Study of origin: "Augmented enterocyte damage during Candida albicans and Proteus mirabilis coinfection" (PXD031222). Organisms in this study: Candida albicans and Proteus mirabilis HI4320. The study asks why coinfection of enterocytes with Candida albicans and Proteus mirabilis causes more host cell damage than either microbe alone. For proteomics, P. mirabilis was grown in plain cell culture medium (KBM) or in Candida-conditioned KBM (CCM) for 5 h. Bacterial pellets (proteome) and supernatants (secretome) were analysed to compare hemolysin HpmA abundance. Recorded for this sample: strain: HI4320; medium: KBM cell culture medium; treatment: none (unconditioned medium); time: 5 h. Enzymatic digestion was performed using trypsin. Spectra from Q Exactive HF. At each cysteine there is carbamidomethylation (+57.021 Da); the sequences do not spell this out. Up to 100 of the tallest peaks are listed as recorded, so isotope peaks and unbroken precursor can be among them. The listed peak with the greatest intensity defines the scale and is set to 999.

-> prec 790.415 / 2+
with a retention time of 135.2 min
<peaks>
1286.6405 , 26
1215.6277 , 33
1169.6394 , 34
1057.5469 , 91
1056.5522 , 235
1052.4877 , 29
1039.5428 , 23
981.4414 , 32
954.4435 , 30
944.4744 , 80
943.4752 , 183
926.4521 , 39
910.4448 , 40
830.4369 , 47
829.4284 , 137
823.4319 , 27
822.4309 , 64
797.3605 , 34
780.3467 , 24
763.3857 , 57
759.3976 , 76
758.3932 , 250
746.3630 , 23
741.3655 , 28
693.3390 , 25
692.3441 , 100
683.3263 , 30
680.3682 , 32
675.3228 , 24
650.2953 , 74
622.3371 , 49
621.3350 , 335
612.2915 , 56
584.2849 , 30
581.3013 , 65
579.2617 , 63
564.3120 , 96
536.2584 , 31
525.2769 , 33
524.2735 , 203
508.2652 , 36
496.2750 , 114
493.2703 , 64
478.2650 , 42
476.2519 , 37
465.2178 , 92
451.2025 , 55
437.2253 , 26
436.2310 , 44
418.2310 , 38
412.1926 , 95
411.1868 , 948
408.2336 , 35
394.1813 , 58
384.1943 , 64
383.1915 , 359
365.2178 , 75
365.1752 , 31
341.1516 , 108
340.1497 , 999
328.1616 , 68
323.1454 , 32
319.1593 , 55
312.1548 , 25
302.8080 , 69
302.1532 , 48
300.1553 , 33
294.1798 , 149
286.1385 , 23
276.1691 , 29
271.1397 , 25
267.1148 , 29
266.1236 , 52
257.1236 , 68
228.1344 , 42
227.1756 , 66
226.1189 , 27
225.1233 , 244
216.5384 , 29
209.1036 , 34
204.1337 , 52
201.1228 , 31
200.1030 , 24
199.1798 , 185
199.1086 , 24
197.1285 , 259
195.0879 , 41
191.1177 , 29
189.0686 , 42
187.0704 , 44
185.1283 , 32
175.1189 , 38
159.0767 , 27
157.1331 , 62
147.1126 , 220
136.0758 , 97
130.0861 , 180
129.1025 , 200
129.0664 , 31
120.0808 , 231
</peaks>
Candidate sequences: {"[Gln->pyro-Glu]-QIDAILNAHGAQAFK": "high, 99%"}
Mods: cyclisation to pyroglutamate on the N-terminus
Bond coverage: 13 of 14
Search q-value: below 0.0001
Protein: Triosephosphate isomerase (tpiA, B4F161)
Protein's organism: Proteus mirabilis
Order not shown by the fragments: Q1-I2
What each peak is:
120.0808	immonium F
129.0664	int GA
129.1025	y(1)-H2O
130.0861	y(1)-NH3
147.1126	y(1)
157.1331	int AI-CO
159.0767	int DA-CO
185.1283	int AI
187.0704	int DA
195.0879	int HG
197.1285	a(2)
199.1798	int IL-CO
200.1030	int AQ
209.1036	int AH
225.1233	b(2)
227.1756	int IL
228.1344	int LN
257.1236	int GAQ
266.1236	int AHG
271.1397	int AQA
276.1691	y(2)-H2O
294.1798	y(2)
300.1553	int IDA
312.1548	a(3)
323.1454	int NAH
328.1616	int GAQA
340.1497	b(3)
341.1516	b(3)+i
365.2178	y(3)
383.1915	a(4)
384.1943	a(4)+i
394.1813	int HGAQ
411.1868	b(4)
412.1926	b(4)+i
436.2310	int LNAH
476.2519	y(4)-NH3
493.2703	y(4)
496.2750	a(5)
524.2735	b(5)
525.2769	b(5)+i
564.3120	y(5)
621.3350	y(6)
622.3371	y(6)+i
741.3655	y(7)-NH3
758.3932	y(7)
759.3976	y(7)+i
822.4309	b(8)
823.4319	b(8)+i
829.4284	y(8)
830.4369	y(8)+i
926.4521	y(9)-NH3
943.4752	y(9)
944.4744	y(9)+i
1039.5428	y(10)-NH3
1056.5522	y(10)
1057.5469	y(10)+i
1169.6394	y(11)
1286.6405	b(13)